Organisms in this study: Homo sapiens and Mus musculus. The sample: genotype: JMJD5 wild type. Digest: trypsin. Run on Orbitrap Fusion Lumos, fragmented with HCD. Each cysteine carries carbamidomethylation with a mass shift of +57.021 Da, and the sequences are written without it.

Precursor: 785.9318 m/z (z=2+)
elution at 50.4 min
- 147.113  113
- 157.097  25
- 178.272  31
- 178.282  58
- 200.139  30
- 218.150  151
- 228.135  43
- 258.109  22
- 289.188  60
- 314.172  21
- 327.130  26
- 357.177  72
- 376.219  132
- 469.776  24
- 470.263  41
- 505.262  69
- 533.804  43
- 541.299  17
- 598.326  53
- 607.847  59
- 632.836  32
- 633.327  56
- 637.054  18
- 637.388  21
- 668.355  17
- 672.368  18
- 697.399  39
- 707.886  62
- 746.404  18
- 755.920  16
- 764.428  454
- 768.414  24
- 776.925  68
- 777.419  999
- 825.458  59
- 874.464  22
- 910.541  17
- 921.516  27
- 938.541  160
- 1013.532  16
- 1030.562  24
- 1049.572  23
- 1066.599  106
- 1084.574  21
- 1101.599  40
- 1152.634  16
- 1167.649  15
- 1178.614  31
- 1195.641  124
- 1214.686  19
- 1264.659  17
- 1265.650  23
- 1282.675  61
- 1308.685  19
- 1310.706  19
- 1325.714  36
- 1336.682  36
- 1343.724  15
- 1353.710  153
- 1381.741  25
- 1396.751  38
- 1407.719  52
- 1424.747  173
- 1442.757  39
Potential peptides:
  [Carbamyl]-LAELARQLQESAAK: good
Calculated monoisotopic mass: 1569.8475 Da; Mass error: +1.0 ppm; Cleavages seen: 13 of 13; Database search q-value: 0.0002; Protein match: HAUS augmin-like complex subunit 7 (HAUS7, Q99871); Observed mass: 1569.849 Da; Residues the ladder does not order: none
What each peak is:
  147.113 y1
  157.097 b1
  200.139 a2
  218.150 y2
  228.135 b2
  258.109 internal QE
  289.188 y3
  314.172 internal AEL
  357.177 b3
  376.219 y4
  469.776 b8(2+)
  470.263 b4
  505.262 y5
  533.804 b9(2+)
  541.299 b5
  598.326 b10(2+)
  607.847 y11(2+)
  632.836 b11-H2O(2+)
  633.327 y6
  668.355 b12-H2O(2+)
  672.368 y12(2+)
  697.399 b6
  707.886 y13(2+)
  746.404 y7
  776.925 parent-H2O(2+)
  777.419 parent-NH3(2+)
  825.458 b7
  874.464 y8
  910.541 a8
  921.516 b8-NH3
  938.541 b8
  1013.532 y9-NH3
  1030.562 y9
  1049.572 b9-NH3
  1066.599 b9
  1084.574 y10-NH3
  1101.599 y10
  1167.649 a10
  1178.614 b10-NH3
  1195.641 b10
  1214.686 y11
  1264.659 b11-H2O
  1265.650 b11-NH3
  1282.675 b11
  1325.714 y12-H2O
  1336.682 b12-NH3
  1343.724 y12
  1353.710 b12
  1396.751 y13-H2O
  1407.719 b13-NH3
  1424.747 b13